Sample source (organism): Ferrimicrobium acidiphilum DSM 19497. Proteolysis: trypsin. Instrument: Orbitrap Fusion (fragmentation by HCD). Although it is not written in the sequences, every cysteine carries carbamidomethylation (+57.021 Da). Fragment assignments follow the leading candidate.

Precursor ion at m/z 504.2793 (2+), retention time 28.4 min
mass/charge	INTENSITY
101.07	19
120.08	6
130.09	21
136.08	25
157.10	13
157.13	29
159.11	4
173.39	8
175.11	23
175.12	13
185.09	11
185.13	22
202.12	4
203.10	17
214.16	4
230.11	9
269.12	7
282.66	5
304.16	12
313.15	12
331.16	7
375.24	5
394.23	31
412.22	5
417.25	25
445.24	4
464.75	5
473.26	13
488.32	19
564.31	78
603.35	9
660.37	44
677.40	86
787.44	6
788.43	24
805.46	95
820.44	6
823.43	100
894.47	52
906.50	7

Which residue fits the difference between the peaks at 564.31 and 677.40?
The distance between the peaks is 113.09, which fits the residue mass of leucine or isoleucine (L/I), 113.08.

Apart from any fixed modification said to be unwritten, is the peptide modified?
None.

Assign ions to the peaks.
y6 at 805.46; y5 at 677.40; y4 at 564.31; y5-NH3 at 660.37; y6-H2O 2+ at 394.23; y3 at 417.25; y6-NH3 at 788.43; a2 at 175.11; immonium Q at 101.07; b2 at 203.10; y1 at 175.12; y2 at 304.16; b3-H2O at 313.15; b2-H2O at 185.09; internal TQ at 230.11; b3 at 331.16; y7 at 906.50; y6-H2O at 787.44; immonium F at 120.08; y4 2+ at 282.66; y7-NH3 2+ at 445.24; internal TQ-CO at 202.12

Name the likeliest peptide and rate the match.
TTQLFLER
Estimated probability: 0.99
Runners-up: -
Probably co-isolated: IAYGDLTVR, 2+, precursor 504.28. Ions: b2 at 185.13; y3 at 375.24; y4 at 488.32; y5 at 603.35; y7 at 823.43; y8 at 894.47